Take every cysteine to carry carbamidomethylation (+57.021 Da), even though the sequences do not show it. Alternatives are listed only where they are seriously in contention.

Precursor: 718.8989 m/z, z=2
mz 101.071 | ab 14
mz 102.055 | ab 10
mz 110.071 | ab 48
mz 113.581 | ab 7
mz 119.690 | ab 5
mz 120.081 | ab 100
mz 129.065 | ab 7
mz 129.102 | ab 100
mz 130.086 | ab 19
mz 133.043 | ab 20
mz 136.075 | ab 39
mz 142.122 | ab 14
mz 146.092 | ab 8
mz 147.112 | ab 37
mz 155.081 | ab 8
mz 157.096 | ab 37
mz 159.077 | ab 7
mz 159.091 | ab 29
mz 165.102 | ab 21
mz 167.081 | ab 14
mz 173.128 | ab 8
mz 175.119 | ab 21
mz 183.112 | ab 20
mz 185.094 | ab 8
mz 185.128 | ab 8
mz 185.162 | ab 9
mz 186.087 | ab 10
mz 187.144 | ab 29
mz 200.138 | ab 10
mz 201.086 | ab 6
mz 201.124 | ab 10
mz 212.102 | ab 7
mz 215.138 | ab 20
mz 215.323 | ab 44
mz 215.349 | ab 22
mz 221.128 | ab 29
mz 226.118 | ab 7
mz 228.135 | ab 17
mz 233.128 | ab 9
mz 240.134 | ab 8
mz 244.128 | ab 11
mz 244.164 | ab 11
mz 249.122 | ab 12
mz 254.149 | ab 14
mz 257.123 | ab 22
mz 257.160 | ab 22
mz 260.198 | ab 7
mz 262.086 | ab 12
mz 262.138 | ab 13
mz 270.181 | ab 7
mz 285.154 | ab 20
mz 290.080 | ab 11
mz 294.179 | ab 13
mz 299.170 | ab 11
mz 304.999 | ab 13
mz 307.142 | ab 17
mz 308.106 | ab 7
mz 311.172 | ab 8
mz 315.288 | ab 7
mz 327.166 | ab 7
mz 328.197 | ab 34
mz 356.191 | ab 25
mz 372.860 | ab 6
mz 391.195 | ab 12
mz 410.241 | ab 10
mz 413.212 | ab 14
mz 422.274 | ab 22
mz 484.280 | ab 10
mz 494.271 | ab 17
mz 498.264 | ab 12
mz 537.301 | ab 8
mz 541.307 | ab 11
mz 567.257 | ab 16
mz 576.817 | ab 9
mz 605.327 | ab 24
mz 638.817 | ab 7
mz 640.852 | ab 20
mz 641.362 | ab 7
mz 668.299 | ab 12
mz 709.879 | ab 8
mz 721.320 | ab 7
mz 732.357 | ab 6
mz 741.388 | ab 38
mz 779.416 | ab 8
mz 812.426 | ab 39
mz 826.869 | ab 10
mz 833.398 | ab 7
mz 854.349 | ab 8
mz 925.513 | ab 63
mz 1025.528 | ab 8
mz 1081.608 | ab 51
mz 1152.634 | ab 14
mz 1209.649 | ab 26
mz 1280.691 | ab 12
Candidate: GVAGAGVLAGFDKFK
Estimated confidence: near certain
Modified residues: none | Elemental formula: C67H105N17O18 | Theoretical neutral mass: 1435.7823 Da | Mass error: +0.6 ppm | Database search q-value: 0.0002
Peak labels: {"y1": 147.112, "y2": 294.179, "y3": 422.274, "y4": 537.301, "y6": 741.388, "y7": 812.426, "y8": 925.513, "y10": 1081.608, "y10^2": 541.307, "y11": 1152.634, "y11^2": 576.817, "y12": 1209.649, "y12^2": 605.327, "y13": 1280.691, "y13^2": 640.852, "b2": 157.096, "b3": 228.135, "b4": 285.154, "b5": 356.191, "b6": 413.212, "y1-NH3": 130.086, "b7-H2O": 494.271, "a2": 129.102, "a3": 200.138, "a4": 257.160, "a5": 328.197, "int AG-CO": 101.071, "int AG": 129.065, "int LA": 185.128, "int GAG": 186.087, "int DK": 244.128, "int AGAG": 257.123, "int GVL": 270.181, "int VAGA": 299.170, "int FDK": 391.195, "immonium F": 120.081}

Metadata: The digesting enzyme was trypsin. Spectra were recorded on Q Exactive HF-X using HCD fragmentation.